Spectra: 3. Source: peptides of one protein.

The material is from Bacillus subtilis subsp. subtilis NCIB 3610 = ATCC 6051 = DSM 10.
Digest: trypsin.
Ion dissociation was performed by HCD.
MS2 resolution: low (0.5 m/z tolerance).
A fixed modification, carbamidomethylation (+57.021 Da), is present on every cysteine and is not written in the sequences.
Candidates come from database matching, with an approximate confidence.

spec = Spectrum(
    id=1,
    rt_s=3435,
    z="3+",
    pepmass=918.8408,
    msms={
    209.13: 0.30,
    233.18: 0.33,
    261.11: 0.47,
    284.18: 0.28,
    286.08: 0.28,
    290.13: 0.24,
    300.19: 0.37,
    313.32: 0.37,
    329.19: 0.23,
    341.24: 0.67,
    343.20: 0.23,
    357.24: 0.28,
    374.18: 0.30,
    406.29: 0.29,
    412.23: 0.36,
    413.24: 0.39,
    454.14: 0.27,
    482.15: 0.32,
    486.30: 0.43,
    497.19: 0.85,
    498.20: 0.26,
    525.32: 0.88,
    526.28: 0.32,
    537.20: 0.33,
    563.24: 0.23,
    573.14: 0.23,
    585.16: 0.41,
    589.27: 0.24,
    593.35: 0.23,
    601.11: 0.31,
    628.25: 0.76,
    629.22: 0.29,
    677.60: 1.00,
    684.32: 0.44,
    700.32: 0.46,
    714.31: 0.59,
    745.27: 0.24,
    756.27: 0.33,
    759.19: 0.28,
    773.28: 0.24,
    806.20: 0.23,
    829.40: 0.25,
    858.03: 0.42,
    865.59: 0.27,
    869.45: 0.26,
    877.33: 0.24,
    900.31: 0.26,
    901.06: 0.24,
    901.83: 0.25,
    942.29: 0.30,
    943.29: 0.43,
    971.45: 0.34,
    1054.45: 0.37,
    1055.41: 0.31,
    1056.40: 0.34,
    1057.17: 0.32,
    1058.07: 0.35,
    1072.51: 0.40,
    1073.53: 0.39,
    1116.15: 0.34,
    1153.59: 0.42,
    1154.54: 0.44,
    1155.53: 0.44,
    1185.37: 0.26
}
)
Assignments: 563.24 y4, 700.32 y5, 829.40 y6, 900.31 y7, 971.45 y8, 1072.51 y9, 1185.37 y10, 593.35 y10^2, 677.60 y12^2, 759.19 y13^2, 412.23 b4, 525.32 b5, 865.59 b8, 1153.59 b21^2, 526.28 b5 iso1
Assignment: KVALIPDQPYLYPALTAAEHIQFR [very strong, 99%]

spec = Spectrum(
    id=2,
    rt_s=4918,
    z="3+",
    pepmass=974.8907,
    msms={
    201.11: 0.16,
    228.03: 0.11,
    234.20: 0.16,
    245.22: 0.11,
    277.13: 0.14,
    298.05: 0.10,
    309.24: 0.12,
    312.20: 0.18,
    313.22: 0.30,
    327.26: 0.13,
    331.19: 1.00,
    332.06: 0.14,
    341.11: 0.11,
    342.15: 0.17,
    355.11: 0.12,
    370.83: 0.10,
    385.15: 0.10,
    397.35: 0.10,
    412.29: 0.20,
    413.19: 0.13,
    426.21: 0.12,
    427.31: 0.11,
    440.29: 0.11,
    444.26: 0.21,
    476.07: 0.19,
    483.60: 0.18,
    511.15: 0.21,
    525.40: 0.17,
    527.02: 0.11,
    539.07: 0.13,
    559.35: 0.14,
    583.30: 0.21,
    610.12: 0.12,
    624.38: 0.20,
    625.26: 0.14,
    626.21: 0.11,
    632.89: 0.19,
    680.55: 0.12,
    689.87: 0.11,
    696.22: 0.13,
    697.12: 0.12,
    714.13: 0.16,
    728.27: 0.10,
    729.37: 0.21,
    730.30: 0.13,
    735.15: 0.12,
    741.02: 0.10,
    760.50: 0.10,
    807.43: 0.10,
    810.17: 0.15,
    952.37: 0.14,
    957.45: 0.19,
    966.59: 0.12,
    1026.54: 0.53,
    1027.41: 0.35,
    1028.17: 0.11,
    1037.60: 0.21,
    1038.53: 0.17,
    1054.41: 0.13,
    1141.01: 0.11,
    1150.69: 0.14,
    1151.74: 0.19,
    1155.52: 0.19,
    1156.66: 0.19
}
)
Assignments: 234.20 y2, 331.19 y3, 444.26 y4, 559.35 y5, 729.37 y7, 1026.54 y10, 1155.52 y11, 312.20 b3, 440.29 b5, 624.38 b7, 966.59 b10, 1037.60 b11, 1150.69 b12, 714.13 b14^2, 412.29 a5, 426.21 y4-H2O or b9^2, 730.30 y7 iso1, 1027.41 y10 iso1, 1038.53 b11 iso1
Assignment: VVLAGAIVQDALLYILDEPTVGLDIPSK [very strong, 99%]

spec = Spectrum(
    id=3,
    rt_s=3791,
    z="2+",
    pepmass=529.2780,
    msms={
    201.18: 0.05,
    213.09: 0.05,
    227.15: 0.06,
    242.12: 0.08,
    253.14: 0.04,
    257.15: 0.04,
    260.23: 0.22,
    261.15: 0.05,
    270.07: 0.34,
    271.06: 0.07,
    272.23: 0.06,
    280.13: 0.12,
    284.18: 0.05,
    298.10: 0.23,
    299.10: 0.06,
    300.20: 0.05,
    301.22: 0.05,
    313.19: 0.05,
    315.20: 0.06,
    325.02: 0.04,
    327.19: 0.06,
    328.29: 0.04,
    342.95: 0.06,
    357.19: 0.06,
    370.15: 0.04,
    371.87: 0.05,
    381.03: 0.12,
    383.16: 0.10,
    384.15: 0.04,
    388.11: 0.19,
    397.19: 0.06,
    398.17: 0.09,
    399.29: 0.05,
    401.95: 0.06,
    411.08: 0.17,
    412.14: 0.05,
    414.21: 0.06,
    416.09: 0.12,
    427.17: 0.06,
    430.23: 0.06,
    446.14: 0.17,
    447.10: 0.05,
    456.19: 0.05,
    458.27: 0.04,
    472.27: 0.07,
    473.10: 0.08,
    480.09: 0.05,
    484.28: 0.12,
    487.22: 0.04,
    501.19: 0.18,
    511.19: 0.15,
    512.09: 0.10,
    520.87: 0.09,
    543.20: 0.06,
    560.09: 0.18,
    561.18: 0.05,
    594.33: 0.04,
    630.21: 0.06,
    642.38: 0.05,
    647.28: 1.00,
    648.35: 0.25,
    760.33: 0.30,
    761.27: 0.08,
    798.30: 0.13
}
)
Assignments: 260.23 y2, 446.14 y3, 560.09 y4, 647.28 y5, 760.33 y6, 298.10 b2, 411.08 b3, 798.30 b6, 242.12 y2-H2O, 543.20 y4-NH3, 630.21 y5-NH3, 280.13 b2-H2O, 480.09 b4-H2O, 270.07 a2, 383.16 a3, 412.14 b3 iso1, 447.10 y3 iso1, 561.18 y4 iso1, 648.35 y5 iso1, 761.27 y6 iso1
Assignment: (pyro)-QWLSNWLK [very strong, 99%]

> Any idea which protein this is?
SkfA peptide export ATP-binding protein SkfE (skfE, O31427).

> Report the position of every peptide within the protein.
KVALIPDQPYLYPALTAAEHIQFR (75-98), VVLAGAIVQDALLYILDEPTVGLDIPSK (141-168), QWLSNWLK (169-176).

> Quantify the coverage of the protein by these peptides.
60 of 239 residues; coverage 25%.